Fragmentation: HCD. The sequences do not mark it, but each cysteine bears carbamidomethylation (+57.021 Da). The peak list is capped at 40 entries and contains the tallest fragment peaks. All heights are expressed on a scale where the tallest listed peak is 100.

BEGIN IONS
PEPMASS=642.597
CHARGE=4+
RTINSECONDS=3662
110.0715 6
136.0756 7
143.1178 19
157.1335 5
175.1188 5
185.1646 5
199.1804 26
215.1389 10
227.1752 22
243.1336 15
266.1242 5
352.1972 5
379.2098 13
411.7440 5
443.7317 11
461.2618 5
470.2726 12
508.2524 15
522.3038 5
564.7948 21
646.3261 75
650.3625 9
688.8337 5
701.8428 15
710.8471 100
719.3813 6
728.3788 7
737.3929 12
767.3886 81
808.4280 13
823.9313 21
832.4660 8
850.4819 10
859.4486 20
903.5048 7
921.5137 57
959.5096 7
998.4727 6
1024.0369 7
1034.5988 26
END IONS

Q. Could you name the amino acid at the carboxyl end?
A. That is arginine (R).

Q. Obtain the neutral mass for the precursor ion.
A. A neutral mass of 2566.359 Da follows from (m/z − 1.00728) × 4.

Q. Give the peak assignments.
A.
imm(H): 110.0715
imm(Y): 136.0756
a2: 143.1178
y1: 175.1188
int(II-CO): 199.1804
int(IT): 215.1389
int(II): 227.1752
int(IE): 243.1336
int(HQ): 266.1242
int(TIH): 352.1972
y6++: 379.2098
y7++: 443.7317
b9++: 461.2618
y4: 470.2726
y8++: 508.2524
b5: 522.3038
y9++: 564.7948
y10++: 646.3261
b6: 650.3625
y11-H2O++: 701.8428
y11++: 710.8471
b7-H2O: 719.3813
y18+++: 728.3788
b7: 737.3929
y12++: 767.3886
y13++: 823.9313
b8-H2O: 832.4660
b8: 850.4819
y14++: 859.4486
b9-H2O: 903.5048
b9: 921.5137
y16++: 959.5096
y8-NH3: 998.4727
b10: 1034.5988

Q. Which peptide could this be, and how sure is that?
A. GITIHQSLAIIEYLEEMRPTPR
ID confidence: 99%

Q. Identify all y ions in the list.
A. y1, y4, y6, y7, y8, y9, y10, y11, y12, y13, y14, y16 and y18.